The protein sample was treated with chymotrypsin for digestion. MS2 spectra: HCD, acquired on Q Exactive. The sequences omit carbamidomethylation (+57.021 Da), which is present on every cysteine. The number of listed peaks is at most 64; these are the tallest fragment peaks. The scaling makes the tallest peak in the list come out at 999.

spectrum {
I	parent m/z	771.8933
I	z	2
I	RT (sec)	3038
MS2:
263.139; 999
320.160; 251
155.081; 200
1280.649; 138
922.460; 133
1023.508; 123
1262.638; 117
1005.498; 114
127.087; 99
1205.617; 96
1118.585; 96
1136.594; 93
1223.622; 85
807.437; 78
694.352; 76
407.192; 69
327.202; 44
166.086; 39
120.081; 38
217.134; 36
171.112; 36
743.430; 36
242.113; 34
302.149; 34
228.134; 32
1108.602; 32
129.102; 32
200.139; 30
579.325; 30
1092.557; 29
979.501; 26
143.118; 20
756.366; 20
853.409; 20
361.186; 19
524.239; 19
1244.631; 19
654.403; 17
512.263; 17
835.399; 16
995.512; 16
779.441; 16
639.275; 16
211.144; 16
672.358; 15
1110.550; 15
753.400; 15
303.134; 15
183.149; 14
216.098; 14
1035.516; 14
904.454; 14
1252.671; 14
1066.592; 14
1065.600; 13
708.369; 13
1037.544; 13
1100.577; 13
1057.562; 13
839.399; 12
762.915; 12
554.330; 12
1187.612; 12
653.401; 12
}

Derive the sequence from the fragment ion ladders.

The precursor at m/z 771.8933 with charge 2+ has a neutral mass of 1541.772 Da.

Reading from the C-terminal end, the y series starts at water plus a proton (19.018):
y1 166.086: +147.068 = F
y2 263.139: +97.053 = P
y3 320.160: +57.021 = G
y4 407.192: +87.032 = S
Beyond the last y ion, up to the whole peptide (MH+): 1135.59 = a stretch of undetermined residues

Reading from the N-terminal end, the b series starts at a proton (1.007):
b2 171.112: +170.105 = tentatively A + V, or G + L/I, order unknown
b 579.325: +408.213 = a stretch of undetermined residues
b 694.352: +115.027 = D
b 807.437: +113.085 = L/I
b 922.460: +115.023 = D
b 1023.508: +101.048 = T
b 1136.594: +113.086 = L/I
b 1223.622: +87.028 = S
b 1280.649: +57.027 = G
Mass difference, last b ion to MH+ minus H2O: 244.12 = tentatively F + P, or L/I + M, order unknown

Sequence with mass gaps: {170.105}{408.213}DLDTLSGPF. L stands for leucine or isoleucine, which have the same mass.

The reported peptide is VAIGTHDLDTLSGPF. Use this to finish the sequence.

The gap of 170.105 is VA, calculated 170.106.
The gap of 408.213 is IGTH, calculated 408.212.
The whole peptide comes to 1541.773 Da, against 1541.772 measured.

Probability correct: 0.98
Labelled peaks: F immonium (120.081); internal-GP-28 (127.087); a(2) (143.118); internal-GP (155.081); y(1) (166.086); b(2) (171.112); internal-SGP (242.113); y(2) (263.139); y(3)-18 (302.149); y(3) (320.160); y(4) (407.192); b(10)^2 (512.263); b(6) (579.325); b(7) (694.352); a(8) (779.441); b(8) (807.437); b(9)-18 (904.454); b(9) (922.460); a(10) (995.512); b(10)-18 (1005.498); b(10) (1023.508); a(11) (1108.602); b(11)-18 (1118.585); b(11) (1136.594); b(12)-18 (1205.617); b(12) (1223.622); b(13)-18 (1262.638); b(13) (1280.649)